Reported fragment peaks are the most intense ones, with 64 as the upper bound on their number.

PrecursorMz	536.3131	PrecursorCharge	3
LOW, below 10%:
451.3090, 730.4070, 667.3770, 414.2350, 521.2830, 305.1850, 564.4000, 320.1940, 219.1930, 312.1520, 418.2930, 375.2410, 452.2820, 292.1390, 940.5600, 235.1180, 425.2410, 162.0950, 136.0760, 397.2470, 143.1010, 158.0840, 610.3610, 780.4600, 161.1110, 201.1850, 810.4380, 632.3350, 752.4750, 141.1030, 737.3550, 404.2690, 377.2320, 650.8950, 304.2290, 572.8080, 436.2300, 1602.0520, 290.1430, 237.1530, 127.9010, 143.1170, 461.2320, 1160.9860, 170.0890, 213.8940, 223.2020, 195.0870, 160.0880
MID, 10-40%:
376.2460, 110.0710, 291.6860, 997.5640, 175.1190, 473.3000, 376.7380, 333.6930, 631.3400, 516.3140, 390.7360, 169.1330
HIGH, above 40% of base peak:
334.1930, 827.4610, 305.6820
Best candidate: [+304.2054]-APHGIPVDLLDR - 99%
Precursor mass error: +1.8 ppm; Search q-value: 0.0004; Protein match: RuvB-like helicase (PTTT1_LOCUS55560, A0A8J9TPZ0); Location: 375-386; Species: Phaeodactylum tricornutum; Neutral mass: 1605.917 Da; Stretches of unproven order: none
Interpreted peaks:
mz,ion
110.0710,imm. H
175.1190,y1
195.0870,int HG
235.1180,int PH
290.1430,y2
292.1390,int PHG
305.6820,b3++
312.1520,int PVD
334.1930,b4++
376.2460,b1
390.7360,b5++
414.2350,y7++
425.2410,int IPVD
473.3000,b2
516.3140,y4
610.3610,b3
631.3400,y5
667.3770,b4
730.4070,y6
752.4750,a5
780.4600,b5
810.4380,y7-NH3
827.4610,y7
940.5600,y8
997.5640,y9

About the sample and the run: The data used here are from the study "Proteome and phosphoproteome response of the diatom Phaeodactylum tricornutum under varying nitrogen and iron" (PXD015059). Sample species: Phaeodactylum tricornutum. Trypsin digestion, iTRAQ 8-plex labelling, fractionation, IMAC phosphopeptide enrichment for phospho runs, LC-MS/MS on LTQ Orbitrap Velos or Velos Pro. Sample conditions: material: cells. Protease: trypsin. Recorded on LTQ Orbitrap Velos.